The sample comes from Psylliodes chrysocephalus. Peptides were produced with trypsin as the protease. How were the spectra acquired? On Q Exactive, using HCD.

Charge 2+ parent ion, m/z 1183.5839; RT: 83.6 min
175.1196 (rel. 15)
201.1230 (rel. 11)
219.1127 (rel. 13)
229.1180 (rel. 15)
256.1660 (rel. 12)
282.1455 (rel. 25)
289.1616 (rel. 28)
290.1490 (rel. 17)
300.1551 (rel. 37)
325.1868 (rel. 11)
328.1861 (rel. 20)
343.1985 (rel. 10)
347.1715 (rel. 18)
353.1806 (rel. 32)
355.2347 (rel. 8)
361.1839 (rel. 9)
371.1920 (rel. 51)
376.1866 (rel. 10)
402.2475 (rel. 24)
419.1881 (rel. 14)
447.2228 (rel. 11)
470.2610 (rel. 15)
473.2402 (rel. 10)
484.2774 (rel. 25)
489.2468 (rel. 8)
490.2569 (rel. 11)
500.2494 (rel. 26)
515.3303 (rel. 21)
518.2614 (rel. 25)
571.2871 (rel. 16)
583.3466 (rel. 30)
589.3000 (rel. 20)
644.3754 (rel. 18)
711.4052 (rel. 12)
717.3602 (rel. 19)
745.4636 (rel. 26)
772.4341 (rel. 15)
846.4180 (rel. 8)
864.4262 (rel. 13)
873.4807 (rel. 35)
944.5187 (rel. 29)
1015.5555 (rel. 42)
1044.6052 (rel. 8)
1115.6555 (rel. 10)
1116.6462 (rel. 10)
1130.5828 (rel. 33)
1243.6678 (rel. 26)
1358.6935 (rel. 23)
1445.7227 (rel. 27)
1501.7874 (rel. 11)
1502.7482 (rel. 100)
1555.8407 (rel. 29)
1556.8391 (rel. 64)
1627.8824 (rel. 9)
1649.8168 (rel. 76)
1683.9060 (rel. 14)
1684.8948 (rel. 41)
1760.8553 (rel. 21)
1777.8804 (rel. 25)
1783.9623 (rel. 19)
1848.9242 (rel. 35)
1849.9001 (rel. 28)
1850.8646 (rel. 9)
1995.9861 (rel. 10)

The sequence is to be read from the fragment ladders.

Given a precursor m/z of 1183.5839 and a charge of 2+, the neutral mass equals 2365.153 Da.

y series | from C-terminus | start H2O + H+ (19.018):
y1 175.1196: +156.1018 = R
y2 289.1616: +114.0420 = N
y3 402.2475: +113.0859 = L/I
y4 515.3303: +113.0828 = L/I
y5 644.3754: +129.0451 = a mass that would fit E
y6 772.4341: +128.0587 = Q
y7 873.4807: +101.0466 = T
y8 944.5187: +71.0380 = A
y9 1015.5555: +71.0368 = A
y10 1130.5828: +115.0273 = D
y11 1243.6678: +113.0850 = L/I
y12 1358.6935: +115.0257 = D
y13 1445.7227: +87.0292 = S
y14 1502.7482: +57.0255 = G
y15 1649.8168: +147.0686 = F
y16 1777.8804: +128.0636 = Q
y17 1848.9242: +71.0438 = A
y18 1995.9861: +147.0619 = F
Subtract the last y ion from the whole peptide (MH+): 370.17 = a gap, left open

From the N-terminus, the b series, with one proton (1.007) as its origin:
b2 229.1180: +228.1107 = tentatively D + L/I, or E + V, or M + P, order unknown
b3 300.1551: +71.0371 = A
b4 371.1920: +71.0369 = A
b5 518.2614: +147.0694 = F
b6 589.3000: +71.0386 = A
b7 717.3602: +128.0602 = Q
b8 864.4262: +147.0660 = F

The steps fix {228.1107}AAFAQFGSDLDAATQ{129.0451}LLNR, where a mass stands for residues that they leave open. L stands for leucine or isoleucine, which have the same mass.

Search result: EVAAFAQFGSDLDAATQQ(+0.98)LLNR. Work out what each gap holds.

Gap 228.1107 -> EV (228.111)
Gap 129.0451 -> Q(+0.98) (129.043)
The peptide's calculated mass is 2365.155 Da.

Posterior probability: 0.95
Explained peaks: 1502.7482 (y_14), 1649.8168 (y_15), 371.1920 (b_4), 1015.5555 (y_9), 300.1551 (b_3), 1848.9242 (y_17), 873.4807 (y_7), 1130.5828 (y_10), 353.1806 (b_4-18), 944.5187 (y_8), 289.1616 (y_2), 1445.7227 (y_13), 1243.6678 (y_11), 500.2494 (b_5-18), 282.1455 (b_3-18), 484.2774 (internal-QQ(+0.98)LL), 518.2614 (b_5), 1777.8804 (y_16), 402.2475 (y_3), 1358.6935 (y_12), 515.3303 (y_4), 1760.8553 (y_16-17), 589.3000 (b_6), 717.3602 (b_7), 644.3754 (y_5), 347.1715 (internal-FAQ), 290.1490 (internal-AAF), 571.2871 (b_6-18), 229.1180 (b_2), 470.2610 (internal-Q(+0.98)LLN), 175.1196 (y_1), 772.4341 (y_6), 219.1127 (internal-AF), 864.4262 (b_8), 201.1230 (a_2), 343.1985 (a_4), 1995.9861 (y_18), 846.4180 (b_8-18)